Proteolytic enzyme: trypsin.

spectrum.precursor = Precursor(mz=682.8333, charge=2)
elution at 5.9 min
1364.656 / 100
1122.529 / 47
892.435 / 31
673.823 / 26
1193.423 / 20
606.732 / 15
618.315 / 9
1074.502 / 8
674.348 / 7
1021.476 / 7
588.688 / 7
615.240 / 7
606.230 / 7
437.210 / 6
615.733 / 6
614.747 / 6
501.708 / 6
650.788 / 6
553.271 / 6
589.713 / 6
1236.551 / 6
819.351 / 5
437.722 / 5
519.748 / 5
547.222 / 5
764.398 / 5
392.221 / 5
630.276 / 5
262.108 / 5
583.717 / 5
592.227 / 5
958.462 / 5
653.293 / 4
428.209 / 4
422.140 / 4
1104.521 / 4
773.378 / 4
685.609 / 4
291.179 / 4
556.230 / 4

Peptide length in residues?
Residues: 12.

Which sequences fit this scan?
ELTEEDKQTSGK
ID confidence: confident

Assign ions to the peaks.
{"392.221": "y4", "437.722": "y8-H2O++", "618.315": "y11++", "673.823": "precursor-H2O++", "892.435": "y8", "1021.476": "y9", "1074.502": "b9", "1104.521": "y10-H2O", "1122.529": "y10", "1364.656": "precursor"}

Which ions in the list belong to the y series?
y4, y8, y9, y10 and y11.

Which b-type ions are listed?
b9.

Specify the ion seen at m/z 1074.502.
The m/z 1074.502 peak is b9, meaning the first 9 residues (ELTEEDKQT), charge 1+.

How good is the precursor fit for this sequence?
Using the theoretical m/z of 682.8306, one obtains an error of +3.9 ppm.